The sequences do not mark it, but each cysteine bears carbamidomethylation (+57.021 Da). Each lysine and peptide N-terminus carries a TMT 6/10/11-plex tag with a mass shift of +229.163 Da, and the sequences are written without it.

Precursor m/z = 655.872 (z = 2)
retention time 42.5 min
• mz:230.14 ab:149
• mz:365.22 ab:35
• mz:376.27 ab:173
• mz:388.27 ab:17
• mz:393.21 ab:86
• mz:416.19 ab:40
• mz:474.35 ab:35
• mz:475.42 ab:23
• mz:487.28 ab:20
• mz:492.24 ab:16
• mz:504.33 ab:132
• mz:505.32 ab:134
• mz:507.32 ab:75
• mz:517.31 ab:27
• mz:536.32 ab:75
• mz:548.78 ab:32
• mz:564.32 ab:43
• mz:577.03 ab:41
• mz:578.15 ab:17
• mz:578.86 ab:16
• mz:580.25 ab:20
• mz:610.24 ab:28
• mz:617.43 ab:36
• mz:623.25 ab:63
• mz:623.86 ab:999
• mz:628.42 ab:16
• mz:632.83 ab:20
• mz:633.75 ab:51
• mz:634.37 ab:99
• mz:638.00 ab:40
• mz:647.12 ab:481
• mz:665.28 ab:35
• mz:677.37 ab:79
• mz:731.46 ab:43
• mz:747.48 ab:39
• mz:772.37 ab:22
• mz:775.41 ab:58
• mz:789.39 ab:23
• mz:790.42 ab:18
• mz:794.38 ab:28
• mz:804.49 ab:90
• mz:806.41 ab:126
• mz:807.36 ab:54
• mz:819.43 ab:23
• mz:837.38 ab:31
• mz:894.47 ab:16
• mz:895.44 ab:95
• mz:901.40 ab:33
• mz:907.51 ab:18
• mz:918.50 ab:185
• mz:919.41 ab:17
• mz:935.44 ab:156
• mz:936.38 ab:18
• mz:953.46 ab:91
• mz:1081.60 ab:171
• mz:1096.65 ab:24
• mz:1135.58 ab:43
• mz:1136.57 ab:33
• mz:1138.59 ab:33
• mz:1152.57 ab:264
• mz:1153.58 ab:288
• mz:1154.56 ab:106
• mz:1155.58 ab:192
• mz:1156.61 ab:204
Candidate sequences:
1. YNGLEEK, probability 99%
Elemental formula: C53[13C]8H97N11[15N]2O18
Intensity explained: 37%
Bond coverage: 6 of 6
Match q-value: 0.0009
Protein's organism: Homo sapiens
Measured neutral mass: 1309.729 Da
Marked peaks: 365.22 a1, 376.27 y1, 393.21 b1, 487.28 y2-H2O, 505.32 y2, 507.32 b2, 536.32 a3, 564.32 b3, 617.43 y3-NH3, 634.37 y3, 647.12 precursor-H2O^2, 677.37 b4, 747.48 y4, 789.39 b5-NH3, 804.49 y5, 806.41 b5, 807.36 b5+i, 901.40 y6-NH3, 918.50 y6, 919.41 y6+i, 935.44 b6, 936.38 b6+i

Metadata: Sample origin: Homo sapiens. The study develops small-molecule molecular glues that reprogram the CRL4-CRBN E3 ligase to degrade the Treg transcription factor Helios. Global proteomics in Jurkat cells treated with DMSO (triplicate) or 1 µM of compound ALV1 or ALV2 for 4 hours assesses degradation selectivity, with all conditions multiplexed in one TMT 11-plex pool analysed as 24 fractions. The sample: run type: fraction series; strain: Jurkat; material: cells; health: T-cell acute lymphoblastic leukemia cell line; time: 4 hours; tmt channels: vehicle (DMSO) x3, ALV1 1 µM, ALV2 1 µM; fraction: 7. Enzyme used for proteolysis: trypsin. Run on Orbitrap Fusion Lumos, fragmented with CID. Fragment masses are of low resolution, good to about 0.5 m/z.